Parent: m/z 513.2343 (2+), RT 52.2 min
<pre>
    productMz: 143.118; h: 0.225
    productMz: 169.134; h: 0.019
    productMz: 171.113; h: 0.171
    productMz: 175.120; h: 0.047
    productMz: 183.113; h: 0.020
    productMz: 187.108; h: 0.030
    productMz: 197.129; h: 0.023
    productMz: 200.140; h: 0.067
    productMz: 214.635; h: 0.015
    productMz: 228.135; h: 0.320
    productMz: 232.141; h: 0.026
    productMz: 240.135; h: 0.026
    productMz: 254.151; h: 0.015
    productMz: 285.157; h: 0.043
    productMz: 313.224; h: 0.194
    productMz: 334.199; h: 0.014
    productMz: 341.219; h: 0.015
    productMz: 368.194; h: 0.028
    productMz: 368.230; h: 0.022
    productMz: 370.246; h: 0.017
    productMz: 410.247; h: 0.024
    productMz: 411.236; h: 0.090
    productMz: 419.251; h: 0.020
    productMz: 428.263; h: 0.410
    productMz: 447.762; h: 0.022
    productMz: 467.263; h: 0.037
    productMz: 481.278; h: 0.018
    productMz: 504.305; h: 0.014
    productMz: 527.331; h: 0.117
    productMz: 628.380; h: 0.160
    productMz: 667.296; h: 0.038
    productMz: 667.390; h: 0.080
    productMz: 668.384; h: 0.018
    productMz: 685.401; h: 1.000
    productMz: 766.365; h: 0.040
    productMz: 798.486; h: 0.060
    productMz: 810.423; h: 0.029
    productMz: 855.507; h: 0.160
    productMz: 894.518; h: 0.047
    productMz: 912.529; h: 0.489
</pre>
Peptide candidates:
1) AGMVDEFEK, very likely
Calculated monoisotopic mass: 1024.4535 Da
Precursor error: +0.5 ppm
Share of listed intensity explained: 2%
Cleavages seen: 2 of 8
Precursor neutral mass: 1024.454 Da
Fragment ions: y5 = 667.30, y6 = 766.37

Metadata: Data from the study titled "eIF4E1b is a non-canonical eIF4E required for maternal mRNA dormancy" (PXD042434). The sample analysed here came from Danio rerio. Peptides were generated by digestion with trypsin. Fragmentation was carried out by HCD.